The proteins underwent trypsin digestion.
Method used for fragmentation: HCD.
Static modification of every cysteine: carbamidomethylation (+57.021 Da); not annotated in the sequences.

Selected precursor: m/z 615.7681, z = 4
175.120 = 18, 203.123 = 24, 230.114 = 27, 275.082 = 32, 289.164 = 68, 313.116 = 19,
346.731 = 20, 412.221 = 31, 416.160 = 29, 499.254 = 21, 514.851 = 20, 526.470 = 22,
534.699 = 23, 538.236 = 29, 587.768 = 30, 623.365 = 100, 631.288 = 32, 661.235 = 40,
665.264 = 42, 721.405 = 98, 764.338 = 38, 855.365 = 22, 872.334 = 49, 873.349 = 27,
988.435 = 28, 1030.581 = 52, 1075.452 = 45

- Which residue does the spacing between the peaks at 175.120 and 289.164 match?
  The residue matching the gap of 114.044 is asparagine (N), residue mass 114.043.

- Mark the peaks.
  175.12 [y(1)]; 289.16 [y(2)]; 665.26 [y(5)]; 764.34 [y(6)]; 988.44 [y(8)]; 1075.45 [y(9)]; 538.24 [y(9)^2]; 587.77 [y(10)^2]; 631.29 [y(11)^2]; 661.24 [b(5)]; 872.33 [b(7)]; 416.16 [internal YHD]

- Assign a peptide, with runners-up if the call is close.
  NMYHDPNVNNSVSSHVCTDNR
How sure: 99%

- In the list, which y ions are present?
  y1, y2, y5, y6, y8, y9, y10 and y11.